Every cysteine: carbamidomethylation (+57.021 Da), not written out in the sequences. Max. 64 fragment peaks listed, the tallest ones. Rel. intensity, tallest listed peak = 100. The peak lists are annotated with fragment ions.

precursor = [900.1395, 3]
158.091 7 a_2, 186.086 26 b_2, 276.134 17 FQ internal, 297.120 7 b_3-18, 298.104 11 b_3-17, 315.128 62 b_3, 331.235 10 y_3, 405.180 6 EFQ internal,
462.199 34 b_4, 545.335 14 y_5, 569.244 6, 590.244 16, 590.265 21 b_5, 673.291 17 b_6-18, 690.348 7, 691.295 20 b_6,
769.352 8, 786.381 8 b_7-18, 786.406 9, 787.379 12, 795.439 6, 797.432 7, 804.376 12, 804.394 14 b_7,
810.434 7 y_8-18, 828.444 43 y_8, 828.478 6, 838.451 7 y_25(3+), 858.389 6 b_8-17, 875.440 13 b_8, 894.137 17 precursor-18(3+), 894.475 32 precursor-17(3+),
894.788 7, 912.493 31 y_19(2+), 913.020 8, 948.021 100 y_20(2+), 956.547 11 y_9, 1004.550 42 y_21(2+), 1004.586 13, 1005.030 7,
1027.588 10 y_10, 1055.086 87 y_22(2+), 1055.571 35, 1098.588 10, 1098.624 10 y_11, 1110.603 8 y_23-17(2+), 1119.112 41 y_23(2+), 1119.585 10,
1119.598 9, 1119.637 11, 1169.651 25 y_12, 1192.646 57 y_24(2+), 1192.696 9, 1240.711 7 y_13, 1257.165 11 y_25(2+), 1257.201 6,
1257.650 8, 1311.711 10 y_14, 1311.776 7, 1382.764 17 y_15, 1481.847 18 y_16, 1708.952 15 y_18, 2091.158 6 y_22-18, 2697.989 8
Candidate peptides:
- NAEFQTLADQVVAAAAAAKPADVDALK [0.99]
Modified residues: none
Chemical formula: C118H192N32O40
Calculated monoisotopic mass: 2697.3974 Da
Mass error: -0.3 ppm
Explained intensity: 79%
Bonds covered: 19 of 26
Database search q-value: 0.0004
Observed mass: 2697.397 Da

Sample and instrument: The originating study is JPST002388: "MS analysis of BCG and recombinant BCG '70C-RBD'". The study checks expression of a recombinant fusion protein (MPB70 C-terminal region with the SARS-CoV-2 spike receptor-binding domain) in Mycobacterium bovis BCG. Culture filtrate and cell lysate of parental BCG and recombinant BCG 70C-RBD were separated by SDS-PAGE, and bands near 40 and 60 kDa were analysed by LC-MS/MS. Recorded for this sample: organism: Mycobacterium bovis BCG; medium: Sauton medium; extract: SDS-PAGE gel band, in-gel trypsin digest. The digest was prepared with trypsin. These spectra were measured on TripleTOF 5600.